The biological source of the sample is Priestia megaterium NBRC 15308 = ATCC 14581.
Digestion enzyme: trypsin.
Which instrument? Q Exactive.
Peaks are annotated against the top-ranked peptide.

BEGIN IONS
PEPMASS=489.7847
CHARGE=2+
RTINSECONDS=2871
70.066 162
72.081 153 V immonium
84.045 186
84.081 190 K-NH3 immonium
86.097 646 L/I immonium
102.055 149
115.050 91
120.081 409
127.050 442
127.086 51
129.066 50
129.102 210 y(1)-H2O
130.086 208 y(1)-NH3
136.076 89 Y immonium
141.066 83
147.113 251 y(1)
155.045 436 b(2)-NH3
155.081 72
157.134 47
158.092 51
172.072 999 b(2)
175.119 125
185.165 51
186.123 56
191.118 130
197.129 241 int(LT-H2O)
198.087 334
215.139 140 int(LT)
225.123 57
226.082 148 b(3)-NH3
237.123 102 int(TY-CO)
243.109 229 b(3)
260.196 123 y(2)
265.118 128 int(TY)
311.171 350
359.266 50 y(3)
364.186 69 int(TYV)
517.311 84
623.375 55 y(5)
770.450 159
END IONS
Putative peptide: GNALTYVIK
How sure: 99%
Monoisotopic mass: 977.5546 Da; Mass error: +0.3 ppm; Share of listed intensity explained: 59%; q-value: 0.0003; Organism: Priestia megaterium; Measured neutral mass: 977.555 Da; Residues the ladder does not order: G1-N2, T5-Y6